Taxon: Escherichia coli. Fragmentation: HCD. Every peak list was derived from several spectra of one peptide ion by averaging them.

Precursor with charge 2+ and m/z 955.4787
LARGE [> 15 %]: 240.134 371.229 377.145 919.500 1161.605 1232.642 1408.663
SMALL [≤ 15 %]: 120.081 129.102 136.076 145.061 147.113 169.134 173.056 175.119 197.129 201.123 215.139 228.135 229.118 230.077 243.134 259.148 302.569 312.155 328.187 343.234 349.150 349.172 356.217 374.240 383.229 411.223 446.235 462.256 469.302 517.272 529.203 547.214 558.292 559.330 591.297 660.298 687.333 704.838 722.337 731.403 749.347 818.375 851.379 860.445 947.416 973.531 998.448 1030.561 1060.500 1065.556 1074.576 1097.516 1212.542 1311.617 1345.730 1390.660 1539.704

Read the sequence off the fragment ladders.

Neutral precursor mass: 1908.943 Da, from m/z 955.4787 at charge 2+.

In the y series, reading runs from the C-terminus and begins at water plus a proton (19.018):
y1 175.119: +156.101 = R
y? 446.235: +271.116 = maybe D + R; order not shown
y? 517.272: +71.037 = A
y? 731.403: +214.131 = maybe L/I + T; order not shown
y? 860.445: +129.042 = E
y? 973.531: +113.086 = L/I
y? 1074.576: +101.045 = T
y? 1161.605: +87.029 = S
y? 1232.642: +71.037 = A
y? 1345.730: +113.088 = L/I
Step from the final y ion to the whole peptide (MH+): 564.22 = an unread stretch

b series, read from the N-terminus, starting from a proton (1.007):
b? 173.056: +172.049 = maybe D + G; order not shown
b? 230.077: +57.021 = G
b? 377.145: +147.068 = F
b? 749.347: +372.202 = an unread stretch

From b 377.145, y 1345.730 and the neutral mass: 188.08 = maybe S + T; order not shown

These steps get as far as <gap 172.049>GF<gap 188.08>LASTLE<gap 214.131>A<gap 271.116>R, leaving the gaps open. Any L could be I.

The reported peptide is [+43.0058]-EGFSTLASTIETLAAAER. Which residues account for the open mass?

- [+43.0058]-E: calculated 172.048, observed 172.049
- ST: calculated 188.080, observed 188.08
- TL: calculated 214.132, observed 214.131
- AAE: calculated 271.117, observed 271.116
The whole peptide comes to 1908.943 Da, against 1908.943 measured.

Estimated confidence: 0.99
Peak assignments: imm F at 120.081, a_1 at 145.061, b_1 at 173.056, y_1 at 175.119, b_2 at 230.077, a_3 at 349.150, b_3 at 377.145, y_4 at 446.235, y_5 at 517.272, b_5-18 at 547.214, b_6-18 at 660.298, y_7 at 731.403, b_7 at 749.347, b_8-18 at 818.375, y_8 at 860.445, y_9 at 973.531, y_10 at 1074.576, y_11 at 1161.605, y_12 at 1232.642, y_13 at 1345.730